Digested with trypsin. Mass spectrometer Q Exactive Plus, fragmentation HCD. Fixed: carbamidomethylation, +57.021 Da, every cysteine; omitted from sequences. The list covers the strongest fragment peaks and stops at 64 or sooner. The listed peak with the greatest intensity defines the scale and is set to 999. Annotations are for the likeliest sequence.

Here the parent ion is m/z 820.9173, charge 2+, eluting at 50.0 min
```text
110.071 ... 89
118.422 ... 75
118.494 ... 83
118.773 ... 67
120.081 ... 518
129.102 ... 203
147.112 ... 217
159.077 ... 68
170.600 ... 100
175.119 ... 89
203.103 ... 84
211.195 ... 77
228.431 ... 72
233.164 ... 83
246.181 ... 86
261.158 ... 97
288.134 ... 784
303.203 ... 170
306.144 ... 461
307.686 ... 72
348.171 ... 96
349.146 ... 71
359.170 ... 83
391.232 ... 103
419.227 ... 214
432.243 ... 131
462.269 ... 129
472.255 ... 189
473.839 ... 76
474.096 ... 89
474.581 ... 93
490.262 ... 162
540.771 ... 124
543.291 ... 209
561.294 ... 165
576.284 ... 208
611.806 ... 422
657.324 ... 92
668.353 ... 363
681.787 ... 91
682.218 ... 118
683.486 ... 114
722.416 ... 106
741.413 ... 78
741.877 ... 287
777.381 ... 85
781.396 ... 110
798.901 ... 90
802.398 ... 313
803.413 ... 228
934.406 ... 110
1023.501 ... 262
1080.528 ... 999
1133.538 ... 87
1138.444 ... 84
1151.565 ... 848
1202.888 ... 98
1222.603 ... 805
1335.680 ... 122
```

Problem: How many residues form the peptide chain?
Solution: Number of residues: 16.

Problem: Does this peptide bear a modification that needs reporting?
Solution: No reportable modification.

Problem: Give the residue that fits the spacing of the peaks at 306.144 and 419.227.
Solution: Subtraction gives 113.083, which matches the residue mass of leucine or isoleucine (L/I) (113.084).

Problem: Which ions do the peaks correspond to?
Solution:
120.08,Imm-F
129.10,y1-H2O
147.11,y1
159.08,b2
233.16,internal FL-CO
246.18,y2
261.16,internal FL
288.13,b3-H2O
303.20,y3
306.14,b3
349.15,internal AGGY
391.23,a4
419.23,b4
432.24,y4
462.27,a5
472.26,b5-H2O
490.26,b5
540.77,b11^2+
543.29,b6-H2O
561.29,b6
576.28,y11^2+
611.81,y12^2+
657.32,b8-H2O
668.35,y13^2+
741.88,y14^2+
803.41,y7
1023.50,y9
1080.53,b11
1133.54,y11-H2O
1151.57,y11
1222.60,y12
1335.68,y13

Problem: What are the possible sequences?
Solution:
  GTFLAAGGYNKEEGVK [99%]

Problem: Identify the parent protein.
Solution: NADH:flavin oxidoreductase/NADH oxidase N-terminal domain-containing protein (AXG93_4123s1130, A0A176WJK5), residues 308 to 323.